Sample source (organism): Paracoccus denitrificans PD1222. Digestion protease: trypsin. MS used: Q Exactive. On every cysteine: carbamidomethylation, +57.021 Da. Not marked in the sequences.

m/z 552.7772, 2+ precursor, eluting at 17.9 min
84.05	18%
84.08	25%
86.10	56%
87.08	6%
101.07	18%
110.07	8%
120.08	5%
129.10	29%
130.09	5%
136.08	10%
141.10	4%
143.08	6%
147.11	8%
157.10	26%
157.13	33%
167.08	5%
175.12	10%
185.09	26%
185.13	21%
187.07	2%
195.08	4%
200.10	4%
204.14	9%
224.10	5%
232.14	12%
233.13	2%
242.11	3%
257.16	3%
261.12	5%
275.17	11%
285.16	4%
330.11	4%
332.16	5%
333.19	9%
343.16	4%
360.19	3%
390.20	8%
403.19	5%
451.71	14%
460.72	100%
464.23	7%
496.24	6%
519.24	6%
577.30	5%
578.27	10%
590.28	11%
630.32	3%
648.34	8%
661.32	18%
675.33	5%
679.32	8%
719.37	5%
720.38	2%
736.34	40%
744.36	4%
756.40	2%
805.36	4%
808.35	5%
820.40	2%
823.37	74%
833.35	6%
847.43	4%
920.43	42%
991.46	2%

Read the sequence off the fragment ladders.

Precursor (2+) at m/z 552.7772: neutral mass 1103.540 Da.

From the C-terminus, the y series, with water plus one proton (19.018) as its origin:
y1 175.12: +156.10 = R
y2 232.14: +57.02 = G
y3 333.19: +101.05 = T
y4 464.23: +131.04 = M
y5 578.27: +114.04 = N
y6 679.32: +101.05 = T
y7 736.34: +57.02 = G
y8 823.37: +87.03 = S
y9 920.43: +97.06 = P
y10 991.46: +71.03 = A
The gap from the last y ion to the whole peptide (MH+) is 113.09, which corresponds to L/I

The peptide matched here is IAPSGTNMTGR; its mass is calculated as 1103.539 Da. The mass differences alone cannot distinguish L from I.

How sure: 99%
Identified fragments:
- 175.12: y1
- 232.14: y2
- 333.19: y3
- 464.23: y4
- 578.27: y5
- 679.32: y6
- 736.34: y7
- 823.37: y8
- 920.43: y9
- 460.72: y9++
- 991.46: y10
- 496.24: y10++
- 185.13: b2
- 805.36: y8-H2O
- 451.71: y9-H2O++
- 157.13: a2
- 157.10: int(PS-CO)
- 167.08: int(PS-H2O)
- 185.09: int(PS)
- 224.10: int(PSG-H2O)
- 242.11: int(PSG)
- 343.16: int(PSGT)
- 86.10: immonium L/I
Further peaks fit a co-eluting peptide: KSTPYAAQM[Oxidation]AAEDAGK, charge 3, m/z 552.27; its peaks: y1 147.11, y2 204.14, y3 275.17, y4 390.20, y5 519.24, b5 577.30, y6 590.28, b6 648.34, y7 661.32, y8 808.35, b8 847.43